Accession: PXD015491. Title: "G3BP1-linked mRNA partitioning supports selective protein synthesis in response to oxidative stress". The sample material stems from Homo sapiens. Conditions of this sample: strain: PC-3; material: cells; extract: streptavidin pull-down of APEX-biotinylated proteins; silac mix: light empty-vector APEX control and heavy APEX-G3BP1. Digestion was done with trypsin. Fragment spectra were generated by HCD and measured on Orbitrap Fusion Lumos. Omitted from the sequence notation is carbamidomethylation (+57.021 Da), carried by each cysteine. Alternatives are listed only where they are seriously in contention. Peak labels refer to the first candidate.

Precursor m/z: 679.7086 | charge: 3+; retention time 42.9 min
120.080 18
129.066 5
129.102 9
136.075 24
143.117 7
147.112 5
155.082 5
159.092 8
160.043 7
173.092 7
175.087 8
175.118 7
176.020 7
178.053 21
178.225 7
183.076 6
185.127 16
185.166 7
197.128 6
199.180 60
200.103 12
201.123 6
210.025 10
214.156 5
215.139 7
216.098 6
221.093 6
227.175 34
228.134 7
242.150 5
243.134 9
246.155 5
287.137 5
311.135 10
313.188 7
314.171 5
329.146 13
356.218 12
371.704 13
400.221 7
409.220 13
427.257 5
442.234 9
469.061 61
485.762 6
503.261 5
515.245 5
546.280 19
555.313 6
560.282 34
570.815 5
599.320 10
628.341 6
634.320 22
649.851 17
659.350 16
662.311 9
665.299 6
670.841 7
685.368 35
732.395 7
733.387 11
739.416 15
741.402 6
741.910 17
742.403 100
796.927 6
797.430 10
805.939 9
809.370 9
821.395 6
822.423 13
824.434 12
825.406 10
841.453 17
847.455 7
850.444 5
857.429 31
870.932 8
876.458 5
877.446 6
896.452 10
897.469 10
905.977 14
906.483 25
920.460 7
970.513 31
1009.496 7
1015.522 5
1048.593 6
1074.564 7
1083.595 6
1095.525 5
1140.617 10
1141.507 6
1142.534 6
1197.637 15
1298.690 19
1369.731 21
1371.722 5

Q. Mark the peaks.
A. {"int. AT-H2O": 155.082, "int. AT": 173.092, "y1": 185.127, "int. PV": 197.128, "a2": 199.180, "int. AQ": 200.103, "int. QI-CO": 214.156, "int. LE-CO": 215.139, "int. TGG": 216.098, "b2": 227.175, "int. GGI": 228.134, "int. QI": 242.150, "int. LE": 243.134, "int. ATGG": 287.137, "int. EAQ-H2O": 311.135, "int. AQI": 313.188, "y5-H2O 2+": 314.171, "int. EAQ": 329.146, "b3": 356.218, "y6 2+": 371.704, "y3": 409.220, "b4": 427.257, "int. LEAQ": 442.234, "y8 2+": 485.762, "y4": 546.280, "b5": 555.313, "y10 2+": 570.815, "y11 2+": 599.320, "y12 2+": 649.851, "y13 2+": 685.368, "y14-NH3 2+": 733.387, "y14 2+": 741.910, "y6": 742.403, "y15-H2O 2+": 796.927, "y15-NH3 2+": 797.430, "y15 2+": 805.939, "y16 2+": 841.453, "y7": 857.429, "y17-NH3 2+": 897.469, "y17 2+": 905.977, "y17 2+ isotope": 906.483, "y8": 970.513, "y9": 1083.595, "y10": 1140.617, "y11": 1197.637, "y12": 1298.690, "y13": 1369.731}

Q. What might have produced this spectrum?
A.
1. LLEAQIATGGIIDPVHSHR[+10.0083] (confident)

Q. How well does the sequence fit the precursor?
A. Expected m/z 679.7087; deviation -0.1 ppm.

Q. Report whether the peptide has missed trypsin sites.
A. The peptide contains none.

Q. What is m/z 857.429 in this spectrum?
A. The peak at m/z 857.429 is assigned to y7, which represents the last 7 residues (DPVHSHR), charge 1+.

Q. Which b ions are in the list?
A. b2, b3, b4 and b5.